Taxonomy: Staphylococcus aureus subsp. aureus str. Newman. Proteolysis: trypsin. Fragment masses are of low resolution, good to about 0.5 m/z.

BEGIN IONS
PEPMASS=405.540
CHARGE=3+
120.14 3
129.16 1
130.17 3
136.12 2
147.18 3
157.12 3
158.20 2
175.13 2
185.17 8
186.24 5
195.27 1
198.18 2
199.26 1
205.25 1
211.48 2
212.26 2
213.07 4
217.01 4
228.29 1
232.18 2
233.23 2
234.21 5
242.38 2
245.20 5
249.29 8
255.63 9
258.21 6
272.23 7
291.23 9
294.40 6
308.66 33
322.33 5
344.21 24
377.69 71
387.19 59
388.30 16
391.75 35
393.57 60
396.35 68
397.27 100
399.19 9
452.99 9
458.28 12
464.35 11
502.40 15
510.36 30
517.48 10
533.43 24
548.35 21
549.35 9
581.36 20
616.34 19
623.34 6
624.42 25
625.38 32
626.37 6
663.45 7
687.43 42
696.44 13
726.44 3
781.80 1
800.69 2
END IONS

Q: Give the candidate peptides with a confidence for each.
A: EKNFDALYSK (confidence 99%)

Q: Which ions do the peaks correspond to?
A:
  397.27 y3
  308.66 b5-H2O 2+
  510.36 y4
  344.21 a3 or b6-H2O 2+
  581.36 y5
  616.34 b5-H2O
  502.40 b4-NH3
  696.44 y6
  255.63 y4 2+
  291.23 y5 2+
  258.21 b2
  234.21 y2
  120.14 Imm-F
  147.18 y1

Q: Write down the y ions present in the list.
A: y1, y2, y3, y4, y5 and y6.